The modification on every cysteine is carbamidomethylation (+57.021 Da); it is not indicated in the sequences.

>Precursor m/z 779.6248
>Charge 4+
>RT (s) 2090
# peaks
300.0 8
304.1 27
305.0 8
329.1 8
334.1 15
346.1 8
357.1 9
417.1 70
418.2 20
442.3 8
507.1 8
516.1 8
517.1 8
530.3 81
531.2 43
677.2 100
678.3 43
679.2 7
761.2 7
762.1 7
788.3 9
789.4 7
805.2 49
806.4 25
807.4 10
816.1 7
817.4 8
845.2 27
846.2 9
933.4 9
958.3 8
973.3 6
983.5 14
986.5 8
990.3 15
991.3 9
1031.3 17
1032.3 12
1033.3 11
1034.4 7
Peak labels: {"y2": 304.1, "b3": 329.1, "y3": 417.1, "y3 isotope": 418.2, "b9++": 516.1, "y4": 530.3, "y5": 677.2, "y5 isotope": 678.3, "y6-NH3": 788.3, "y6": 805.2, "y6 isotope": 806.4, "b8": 845.2, "b8 isotope": 846.2, "y7": 933.4, "y8-NH3": 973.3, "b17++": 983.5, "y16++": 986.5, "y8": 990.3, "y8 isotope": 991.3, "b9": 1031.3, "b9 isotope": 1032.3}
ID: SLKVECGAWIGYEHTSFCGQQFILER (confidence 0.99)
Mods: only the fixed ones
Formula: C139H207N37O41S2
Error: +0.3 ppm
Matched intensity: 75%
Bonds covered: 12 of 25
Protein: Beta-crystallin A1 (Cryba1, P02525)
Precursor neutral mass: 3114.470 Da
Residues the ladder does not order: S1-K3, V4-A8, G11-F17, E25-R26

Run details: Sample from Mus musculus. Protease used: trypsin. Note that the instrument was LTQ Orbitrap Velos. Fragment m/z values are accurate only to about 0.5.